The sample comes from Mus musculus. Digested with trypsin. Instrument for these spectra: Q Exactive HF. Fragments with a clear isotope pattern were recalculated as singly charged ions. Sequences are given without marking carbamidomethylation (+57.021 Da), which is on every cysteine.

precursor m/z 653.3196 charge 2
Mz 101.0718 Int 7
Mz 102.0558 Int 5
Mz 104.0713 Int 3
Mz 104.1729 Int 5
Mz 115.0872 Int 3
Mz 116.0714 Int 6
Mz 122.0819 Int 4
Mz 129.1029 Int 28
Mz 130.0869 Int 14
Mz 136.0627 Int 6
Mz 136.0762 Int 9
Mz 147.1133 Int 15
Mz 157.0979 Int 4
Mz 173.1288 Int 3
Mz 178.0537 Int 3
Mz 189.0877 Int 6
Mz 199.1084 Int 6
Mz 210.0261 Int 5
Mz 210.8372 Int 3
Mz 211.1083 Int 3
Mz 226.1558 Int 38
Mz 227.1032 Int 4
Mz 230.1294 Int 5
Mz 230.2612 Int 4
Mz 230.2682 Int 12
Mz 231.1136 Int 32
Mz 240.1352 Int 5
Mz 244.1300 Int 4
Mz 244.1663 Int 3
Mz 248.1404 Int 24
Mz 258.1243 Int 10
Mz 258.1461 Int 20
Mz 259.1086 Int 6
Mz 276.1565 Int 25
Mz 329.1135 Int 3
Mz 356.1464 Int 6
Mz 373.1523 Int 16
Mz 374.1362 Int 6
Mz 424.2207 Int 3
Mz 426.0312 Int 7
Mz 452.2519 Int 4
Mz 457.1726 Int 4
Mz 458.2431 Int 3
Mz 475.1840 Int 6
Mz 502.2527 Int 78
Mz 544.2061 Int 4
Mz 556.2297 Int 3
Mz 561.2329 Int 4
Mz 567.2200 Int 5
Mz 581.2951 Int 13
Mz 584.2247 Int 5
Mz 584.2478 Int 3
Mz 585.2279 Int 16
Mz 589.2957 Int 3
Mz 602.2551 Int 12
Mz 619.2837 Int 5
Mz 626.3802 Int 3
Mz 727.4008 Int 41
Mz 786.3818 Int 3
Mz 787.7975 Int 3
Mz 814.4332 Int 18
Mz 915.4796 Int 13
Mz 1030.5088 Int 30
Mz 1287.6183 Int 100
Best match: QFDTSPKPEEK (prob. 99%)
Mods: none
Elemental formula: C57H88N14O21
Calculated monoisotopic mass: 1304.6248 Da
Share of listed intensity explained: 60%
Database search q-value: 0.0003
Protein: BCLAF1 and THRAP3 family member 3 (Bclaf3, A2AG58)
Protein's organism: Mus musculus
Stretches of unproven order: P6-K7, P8-E9
Peaks accounted for: 147.1133 is y1; 276.1565 is y2; 502.2527 is y4; 727.4008 is y6; 814.4332 is y7; 915.4796 is y8; 458.2431 is y8++; 1030.5088 is y9; 589.2957 is y10++; 129.1029 is y1-H2O; 130.0869 is y1-NH3; 258.1461 is y2-H2O; 258.1243 is b2-H2O; 259.1086 is b2-NH3; 373.1523 is b3-H2O; 374.1362 is b3-NH3; 475.1840 is b4-NH3; 561.2329 is b5-H2O; 786.3818 is b7-H2O; 101.0718 is a1; 248.1404 is a2; 189.0877 is internal-TS; 199.1084 is internal-PE-CO; 226.1558 is internal-PK; 227.1032 is internal-PE; 356.1464 is internal-PEE; 452.2519 is internal-PKPE; 581.2951 is internal-PKPEE; 102.0558 is immonium E